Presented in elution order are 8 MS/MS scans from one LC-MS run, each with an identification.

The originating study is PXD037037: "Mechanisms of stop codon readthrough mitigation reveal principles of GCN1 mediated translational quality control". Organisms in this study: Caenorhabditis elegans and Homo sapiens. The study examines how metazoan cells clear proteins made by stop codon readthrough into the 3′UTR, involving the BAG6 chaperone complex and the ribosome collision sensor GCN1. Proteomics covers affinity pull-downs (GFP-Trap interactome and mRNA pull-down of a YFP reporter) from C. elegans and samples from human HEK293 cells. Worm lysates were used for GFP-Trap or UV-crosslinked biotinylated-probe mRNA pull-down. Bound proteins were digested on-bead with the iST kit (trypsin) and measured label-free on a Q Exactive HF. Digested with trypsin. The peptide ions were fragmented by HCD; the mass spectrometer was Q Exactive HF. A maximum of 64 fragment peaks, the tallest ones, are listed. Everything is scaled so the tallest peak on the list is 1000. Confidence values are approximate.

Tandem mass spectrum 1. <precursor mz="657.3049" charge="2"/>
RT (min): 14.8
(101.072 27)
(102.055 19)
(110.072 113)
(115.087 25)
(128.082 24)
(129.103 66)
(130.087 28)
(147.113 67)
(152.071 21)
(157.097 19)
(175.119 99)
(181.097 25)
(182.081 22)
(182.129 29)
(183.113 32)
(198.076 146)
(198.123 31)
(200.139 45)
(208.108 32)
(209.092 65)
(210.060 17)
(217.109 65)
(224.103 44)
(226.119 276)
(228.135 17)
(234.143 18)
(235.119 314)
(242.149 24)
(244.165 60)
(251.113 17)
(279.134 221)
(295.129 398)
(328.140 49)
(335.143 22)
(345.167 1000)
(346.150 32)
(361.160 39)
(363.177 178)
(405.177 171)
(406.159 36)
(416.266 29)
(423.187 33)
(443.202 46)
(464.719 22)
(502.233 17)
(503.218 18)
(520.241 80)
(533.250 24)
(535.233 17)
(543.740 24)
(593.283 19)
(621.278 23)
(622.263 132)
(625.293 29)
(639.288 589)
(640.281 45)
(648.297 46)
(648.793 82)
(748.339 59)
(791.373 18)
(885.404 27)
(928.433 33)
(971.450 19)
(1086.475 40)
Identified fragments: 175.119 y1, 416.266 y3, 748.339 y6, 885.404 y7, 443.202 y7²⁺, 1086.475 y9, 543.740 y9²⁺, 593.283 y10²⁺, 228.135 b2, 535.233 y9-NH3²⁺, 101.072 a1, 200.139 a2, 648.297 precursor-H2O²⁺, 648.793 precursor-NH3²⁺, 110.072 Imm-H
Leading candidate: QVSNHGC(+57.02)DIQR (0.90)
Protein: Delta(9)-fatty-acid desaturase fat-6 (fat-6, G5EGN2)

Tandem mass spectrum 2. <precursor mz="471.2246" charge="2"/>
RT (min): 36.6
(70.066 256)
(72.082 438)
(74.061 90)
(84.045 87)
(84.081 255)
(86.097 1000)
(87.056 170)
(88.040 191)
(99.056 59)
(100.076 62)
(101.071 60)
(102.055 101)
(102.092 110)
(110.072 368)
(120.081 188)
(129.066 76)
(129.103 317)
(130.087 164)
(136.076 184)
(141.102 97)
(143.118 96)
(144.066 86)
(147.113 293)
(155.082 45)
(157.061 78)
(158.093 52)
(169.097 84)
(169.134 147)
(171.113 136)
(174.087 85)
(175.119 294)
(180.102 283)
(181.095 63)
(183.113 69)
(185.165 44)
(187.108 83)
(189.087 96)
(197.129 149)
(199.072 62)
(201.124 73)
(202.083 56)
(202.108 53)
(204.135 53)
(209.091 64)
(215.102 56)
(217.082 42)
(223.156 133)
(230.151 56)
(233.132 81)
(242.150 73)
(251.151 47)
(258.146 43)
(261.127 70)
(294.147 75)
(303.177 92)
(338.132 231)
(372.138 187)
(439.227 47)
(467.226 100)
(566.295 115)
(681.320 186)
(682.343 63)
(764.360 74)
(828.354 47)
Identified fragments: 175.119 y1, 467.226 y3, 566.295 y4, 681.320 y5, 828.354 y6, 261.127 b2, 158.093 y1-NH3, 764.360 y6-CH4SO, 197.129 b2-CH4SO, 233.132 a2, 439.227 precursor-CH4SO²⁺, 72.082 Imm-V, 84.045 Imm-E-H2O, 86.097 Imm-L/I, 88.040 Imm-D, 102.055 Imm-E, 136.076 Imm-Y
Leading candidate: LM(+15.99)DVYER (0.99)

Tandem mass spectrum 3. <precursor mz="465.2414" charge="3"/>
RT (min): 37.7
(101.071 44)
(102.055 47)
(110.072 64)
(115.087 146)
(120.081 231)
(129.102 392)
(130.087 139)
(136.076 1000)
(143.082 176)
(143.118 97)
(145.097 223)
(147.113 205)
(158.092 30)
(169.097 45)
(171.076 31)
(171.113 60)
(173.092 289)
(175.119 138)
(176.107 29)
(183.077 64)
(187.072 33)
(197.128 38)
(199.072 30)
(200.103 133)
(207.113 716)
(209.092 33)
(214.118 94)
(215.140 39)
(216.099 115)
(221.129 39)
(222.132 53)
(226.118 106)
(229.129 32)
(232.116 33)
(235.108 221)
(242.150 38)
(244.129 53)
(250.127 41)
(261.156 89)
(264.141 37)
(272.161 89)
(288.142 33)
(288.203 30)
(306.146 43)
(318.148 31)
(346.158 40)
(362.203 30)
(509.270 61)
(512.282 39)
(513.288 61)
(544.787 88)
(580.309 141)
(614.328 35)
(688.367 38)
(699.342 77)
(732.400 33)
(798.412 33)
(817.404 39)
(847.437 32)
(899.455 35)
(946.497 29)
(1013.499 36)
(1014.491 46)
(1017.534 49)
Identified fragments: 147.113 y1, 261.156 y2, 362.203 y3, 732.400 y6, 946.497 y8, 1017.534 y9, 509.270 y9²⁺, 544.787 y10²⁺, 580.309 y11²⁺, 235.108 b2, 306.146 b3, 129.102 y1-H2O, 130.087 y1-NH3, 244.129 y2-NH3, 173.092 y3-NH3²⁺, 222.132 y4-H2O²⁺, 207.113 a2, 115.087 internal AA-CO, 143.082 internal AA, 143.118 internal AV-CO, 171.113 internal AV, 214.118 internal AAA, 216.099 internal TN, 242.150 internal AAV, 136.076 Imm-Y
Leading candidate: AYAAAVDRDVTNK (0.99)
Protein: Fungal lipase-type domain-containing protein (CELE_T21H3.1, H2KZV5)

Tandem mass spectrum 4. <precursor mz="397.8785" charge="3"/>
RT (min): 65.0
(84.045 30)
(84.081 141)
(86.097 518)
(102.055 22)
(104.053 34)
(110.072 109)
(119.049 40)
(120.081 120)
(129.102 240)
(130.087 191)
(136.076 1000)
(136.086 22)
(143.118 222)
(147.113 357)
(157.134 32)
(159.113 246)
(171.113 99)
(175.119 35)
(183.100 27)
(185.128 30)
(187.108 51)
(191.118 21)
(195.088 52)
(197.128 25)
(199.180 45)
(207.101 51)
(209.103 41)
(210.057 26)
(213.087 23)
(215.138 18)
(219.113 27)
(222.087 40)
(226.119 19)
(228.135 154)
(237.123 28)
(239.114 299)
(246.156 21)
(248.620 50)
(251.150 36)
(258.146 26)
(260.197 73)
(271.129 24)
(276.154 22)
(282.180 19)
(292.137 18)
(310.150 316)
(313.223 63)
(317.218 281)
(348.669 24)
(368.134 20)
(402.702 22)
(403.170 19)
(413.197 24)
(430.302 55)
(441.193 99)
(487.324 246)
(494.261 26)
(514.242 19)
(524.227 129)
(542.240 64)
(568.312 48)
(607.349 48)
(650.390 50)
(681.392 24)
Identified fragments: 147.113 y1, 260.197 y2, 317.218 y3, 159.113 y3²⁺, 430.302 y4, 487.324 y5, 650.390 y6, 239.114 b2, 310.150 b3, 441.193 b4, 542.240 b5, 129.102 y1-H2O, 130.087 y1-NH3, 292.137 b3-H2O, 524.227 b5-H2O, 413.197 a4, 514.242 a5, 143.118 internal GI-CO, 171.113 internal GI, 209.103 internal HA, 228.135 internal GIG, 84.081 Imm-K-NH3, 86.097 Imm-L/I, 104.053 Imm-M, 110.072 Imm-H, 136.076 Imm-Y
Leading candidate: THAMTYGIGLK (0.99)
Protein: Electron transfer flavoprotein-ubiquinone oxidoreductase, mitochondrial (let-721, Q11190)

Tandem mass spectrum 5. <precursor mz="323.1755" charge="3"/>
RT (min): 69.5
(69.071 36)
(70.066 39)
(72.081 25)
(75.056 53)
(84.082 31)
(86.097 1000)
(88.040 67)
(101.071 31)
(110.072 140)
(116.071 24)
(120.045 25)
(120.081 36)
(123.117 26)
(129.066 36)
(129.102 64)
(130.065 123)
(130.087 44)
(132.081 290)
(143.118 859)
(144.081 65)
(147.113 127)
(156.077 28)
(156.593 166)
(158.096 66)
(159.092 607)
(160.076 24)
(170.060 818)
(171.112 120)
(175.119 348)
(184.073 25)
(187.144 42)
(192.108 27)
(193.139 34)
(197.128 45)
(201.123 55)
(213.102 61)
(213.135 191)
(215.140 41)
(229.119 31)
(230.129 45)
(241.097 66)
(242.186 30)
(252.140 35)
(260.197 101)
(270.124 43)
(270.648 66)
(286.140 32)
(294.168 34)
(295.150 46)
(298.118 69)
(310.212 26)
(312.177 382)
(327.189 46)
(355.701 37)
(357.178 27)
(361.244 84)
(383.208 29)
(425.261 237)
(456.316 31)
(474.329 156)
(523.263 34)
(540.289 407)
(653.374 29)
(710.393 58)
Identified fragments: 175.119 y1, 312.177 y2, 156.593 y2²⁺, 425.261 y3, 213.135 y3²⁺, 540.289 y4, 270.648 y4²⁺, 653.374 y5, 327.189 y5²⁺, 710.393 y6, 355.701 y6²⁺, 294.168 y2-H2O, 295.150 y2-NH3, 523.263 y4-NH3, 230.129 a2, 101.071 internal AG-CO, 129.066 internal AG, 143.118 internal GI-CO, 171.112 internal GI, 201.123 internal ID-CO, 229.119 internal ID, 286.140 internal GID, 357.178 internal AGID, 86.097 Imm-L/I, 88.040 Imm-D, 110.072 Imm-H, 159.092 Imm-W
Leading candidate: WAGIDIHR (0.99)
Protein: T-complex protein 1 subunit eta (cct-7, Q9TZS5)

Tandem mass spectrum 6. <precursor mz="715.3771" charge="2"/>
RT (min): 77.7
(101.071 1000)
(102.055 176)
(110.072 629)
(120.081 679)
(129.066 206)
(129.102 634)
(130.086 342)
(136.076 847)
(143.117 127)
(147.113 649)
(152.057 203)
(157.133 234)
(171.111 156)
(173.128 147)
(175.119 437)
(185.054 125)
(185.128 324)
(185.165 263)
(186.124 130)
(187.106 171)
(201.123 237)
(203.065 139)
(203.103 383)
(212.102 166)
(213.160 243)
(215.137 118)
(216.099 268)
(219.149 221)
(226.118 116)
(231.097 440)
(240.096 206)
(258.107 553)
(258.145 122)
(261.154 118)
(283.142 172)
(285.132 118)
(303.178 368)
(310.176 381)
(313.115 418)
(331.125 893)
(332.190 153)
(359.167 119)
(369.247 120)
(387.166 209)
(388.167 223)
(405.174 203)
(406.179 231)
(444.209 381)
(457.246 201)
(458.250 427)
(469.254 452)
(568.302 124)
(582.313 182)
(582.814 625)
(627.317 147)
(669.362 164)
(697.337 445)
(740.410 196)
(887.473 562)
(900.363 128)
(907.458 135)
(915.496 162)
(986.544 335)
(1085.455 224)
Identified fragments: 147.113 y1, 261.154 y2, 332.190 y3, 469.254 y4, 669.362 y6, 740.410 y7, 887.473 y8, 986.544 y9, 203.065 b2, 331.125 b3, 444.209 b4, 129.102 y1-H2O, 130.086 y1-NH3, 185.054 b2-H2O, 313.115 b3-H2O, 101.071 Imm-Q, 110.072 Imm-H, 120.081 Imm-F
Leading candidate: DSQLVFATVHANK (0.99)
Protein: Guanine nucleotide-binding protein alpha-7 subunit (gpa-7, Q21917)

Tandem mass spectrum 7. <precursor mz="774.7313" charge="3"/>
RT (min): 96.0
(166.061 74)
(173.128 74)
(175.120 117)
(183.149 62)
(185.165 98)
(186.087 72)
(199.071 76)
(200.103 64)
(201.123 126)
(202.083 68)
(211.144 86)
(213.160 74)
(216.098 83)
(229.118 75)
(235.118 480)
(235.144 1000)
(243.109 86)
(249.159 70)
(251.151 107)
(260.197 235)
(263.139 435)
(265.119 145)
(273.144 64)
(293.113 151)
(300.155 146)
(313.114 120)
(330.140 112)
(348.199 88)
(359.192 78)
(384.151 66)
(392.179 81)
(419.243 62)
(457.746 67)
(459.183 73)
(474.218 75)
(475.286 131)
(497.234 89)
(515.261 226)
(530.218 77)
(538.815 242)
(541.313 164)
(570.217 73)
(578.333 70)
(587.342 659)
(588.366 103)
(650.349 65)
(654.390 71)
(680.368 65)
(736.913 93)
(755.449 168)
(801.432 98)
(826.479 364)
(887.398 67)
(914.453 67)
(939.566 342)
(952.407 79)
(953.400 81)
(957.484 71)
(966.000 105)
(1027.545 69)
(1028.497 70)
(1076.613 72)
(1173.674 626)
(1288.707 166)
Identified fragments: 260.197 y2, 541.313 y5, 654.390 y6, 755.449 y7, 826.479 y8, 939.566 y9, 1076.613 y10, 538.815 y10²⁺, 1173.674 y11, 587.342 y11²⁺, 1288.707 y12, 736.913 y14²⁺, 801.432 y15²⁺, 966.000 y18²⁺, 263.139 b2, 392.179 b3, 578.333 y11-H2O²⁺, 957.484 y18-NH3²⁺, 235.144 a2, 173.128 internal IS-CO, 201.123 internal IS, 202.083 internal SN, 229.118 internal ID, 235.118 internal PH, 243.109 internal NQ, 251.151 internal HL, 265.119 internal YE-CO, 293.113 internal YE, 300.155 internal AID, 330.140 internal SNQ, 359.192 internal TISG, 419.243 internal PHLA, 459.183 internal ESNQ
Leading candidate: VYESNQEAIDPHLATISGHLK (0.99)
Protein: Reticulon-like protein (ret-1, G5EDI2)

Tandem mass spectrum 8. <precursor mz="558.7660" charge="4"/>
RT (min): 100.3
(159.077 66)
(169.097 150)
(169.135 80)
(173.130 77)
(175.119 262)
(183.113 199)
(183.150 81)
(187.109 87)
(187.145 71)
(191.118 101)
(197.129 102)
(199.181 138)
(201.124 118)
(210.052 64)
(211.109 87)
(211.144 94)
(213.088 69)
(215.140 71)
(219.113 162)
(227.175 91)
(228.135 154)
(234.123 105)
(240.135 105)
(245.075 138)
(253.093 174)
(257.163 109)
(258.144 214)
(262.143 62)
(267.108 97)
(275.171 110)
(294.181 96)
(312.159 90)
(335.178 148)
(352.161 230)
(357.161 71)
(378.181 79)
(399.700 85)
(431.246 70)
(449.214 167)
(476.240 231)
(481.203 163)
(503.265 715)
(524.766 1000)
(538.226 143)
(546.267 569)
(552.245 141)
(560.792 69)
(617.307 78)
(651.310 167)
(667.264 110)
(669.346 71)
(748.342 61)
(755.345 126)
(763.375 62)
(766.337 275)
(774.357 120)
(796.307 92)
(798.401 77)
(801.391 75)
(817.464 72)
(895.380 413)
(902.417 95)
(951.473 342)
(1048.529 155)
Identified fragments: 275.171 y2, 503.265 y4, 755.345 y6, 378.181 y6²⁺, 951.473 y8, 476.240 y8²⁺, 1048.529 y9, 524.766 y9²⁺, 352.161 b3, 481.203 b4, 538.226 b5, 651.310 b6, 766.337 b7, 895.380 b8, 257.163 y2-H2O, 258.144 y2-NH3, 187.109 a2, 169.097 internal AP, 169.135 internal PV-CO, 191.118 internal FA-CO, 197.129 internal PV, 213.088 internal DP, 219.113 internal FA, 240.135 internal AAP, 245.075 internal DE, 253.093 internal DH, 267.108 internal HE, 294.181 internal PPV, 357.161 internal PMQ, 449.214 internal PVHD, 546.267 internal PPVHD
Leading candidate: VDHEGLDEFAAPPVHDPMQK (0.99)
Protein: Reticulon-like protein (ret-1, G5EDI2)